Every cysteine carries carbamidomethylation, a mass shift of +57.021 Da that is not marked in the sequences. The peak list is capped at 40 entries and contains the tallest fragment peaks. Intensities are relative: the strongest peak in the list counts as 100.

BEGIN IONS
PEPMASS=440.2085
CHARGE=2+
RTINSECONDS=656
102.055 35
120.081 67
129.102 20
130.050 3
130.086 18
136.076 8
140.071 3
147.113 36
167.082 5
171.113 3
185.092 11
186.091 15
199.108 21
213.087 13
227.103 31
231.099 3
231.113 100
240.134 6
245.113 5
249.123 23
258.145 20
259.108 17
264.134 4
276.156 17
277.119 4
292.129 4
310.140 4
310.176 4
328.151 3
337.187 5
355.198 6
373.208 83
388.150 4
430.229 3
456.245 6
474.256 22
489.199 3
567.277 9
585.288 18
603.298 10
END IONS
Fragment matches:
147.113 y1
276.156 y2
373.208 y3
474.256 y4
603.298 y5
277.119 b2
129.102 y1-H2O
130.086 y1-NH3
258.145 y2-H2O
355.198 y3-H2O
456.245 y4-H2O
585.288 y5-H2O
259.108 b2-H2O
388.150 b3-H2O
489.199 b4-H2O
102.055 a1
249.123 a2
171.113 internal TP-CO
199.108 internal TP
213.087 internal ET-H2O
227.103 internal PE
231.099 internal ET
310.140 internal ETP-H2O
328.151 internal ETP
120.081 imm. F
ID: EFETPEK
Certainty: high, 99%
PTMs: none; Formula: C39H58N8O15; Share of listed intensity explained: 73%; Bond coverage: 5 of 6; Protein match: Nucleolar protein 58 (Nop58, Q6DFW4); Residues: 31-37; Species: Mus musculus; Order taken from the database: E1-F2

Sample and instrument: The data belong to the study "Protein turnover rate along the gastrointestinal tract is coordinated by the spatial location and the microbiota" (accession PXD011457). Origin (species): Mus musculus. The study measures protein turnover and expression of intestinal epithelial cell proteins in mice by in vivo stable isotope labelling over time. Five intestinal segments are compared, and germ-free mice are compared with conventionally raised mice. Recorded for this sample: fraction: SAX fraction pH 3. Digestion: trypsin. Peptides were fragmented with HCD.